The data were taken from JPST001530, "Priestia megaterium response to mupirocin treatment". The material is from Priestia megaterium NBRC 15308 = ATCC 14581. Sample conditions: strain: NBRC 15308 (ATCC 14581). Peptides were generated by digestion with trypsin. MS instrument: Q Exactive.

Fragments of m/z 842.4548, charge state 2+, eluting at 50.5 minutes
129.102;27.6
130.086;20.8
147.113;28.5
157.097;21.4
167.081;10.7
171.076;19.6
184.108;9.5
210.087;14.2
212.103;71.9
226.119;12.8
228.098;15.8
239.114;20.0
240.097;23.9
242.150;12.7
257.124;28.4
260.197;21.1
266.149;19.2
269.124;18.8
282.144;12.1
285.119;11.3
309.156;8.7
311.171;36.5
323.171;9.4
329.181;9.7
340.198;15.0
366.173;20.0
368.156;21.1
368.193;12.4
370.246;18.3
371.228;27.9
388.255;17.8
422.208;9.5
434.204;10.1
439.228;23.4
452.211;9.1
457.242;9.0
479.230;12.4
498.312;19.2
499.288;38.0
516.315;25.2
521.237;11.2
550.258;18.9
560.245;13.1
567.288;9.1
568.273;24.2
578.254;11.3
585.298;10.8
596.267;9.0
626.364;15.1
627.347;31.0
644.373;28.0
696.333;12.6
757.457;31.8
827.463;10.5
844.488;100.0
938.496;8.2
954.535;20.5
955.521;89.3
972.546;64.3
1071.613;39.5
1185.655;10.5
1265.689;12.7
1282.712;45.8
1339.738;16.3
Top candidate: VGSTGPNVQSLQQQLK, secure, 99%
Precursor error: -0.1 ppm | Share of listed intensity explained: 71% | Backbone bonds with an ion: 13 of 15 | Neutral mass: 1682.895 Da | Order not fixed by the main ion series: V1-G2, S3-T4
Interpreted peaks: 844.49 [y7]; 955.52 [y8-NH3]; 212.10 [int. PN]; 972.55 [y8]; 1282.71 [y11]; 1071.61 [y9]; 499.29 [y4-NH3]; 311.17 [int. PNV]; 757.46 [y6]; 627.35 [y5-NH3]; 147.11 [y1]; 257.12 [int. QQ]; 644.37 [y5]; 371.23 [y3-NH3]; 129.10 [a2]; 516.32 [y4]; 439.23 [int. PNVQ]; 157.10 [b2]; 260.20 [y2]; 130.09 [y1-NH3]; 954.54 [y8-H2O]; 269.12 [int. GPN]; 370.25 [y3-H2O]; 388.26 [y3]; 1339.74 [y12]; 226.12 [b3-H2O]; 1265.69 [y11-NH3]; 242.15 [int. LQ]; 368.19 [int. GPNV]; 827.46 [y7-NH3]; 1185.66 [y10]; 329.18 [int. QSL]; 184.11 [int. PN-CO]; 596.27 [b7-NH3]; 457.24 [int. QSLQ]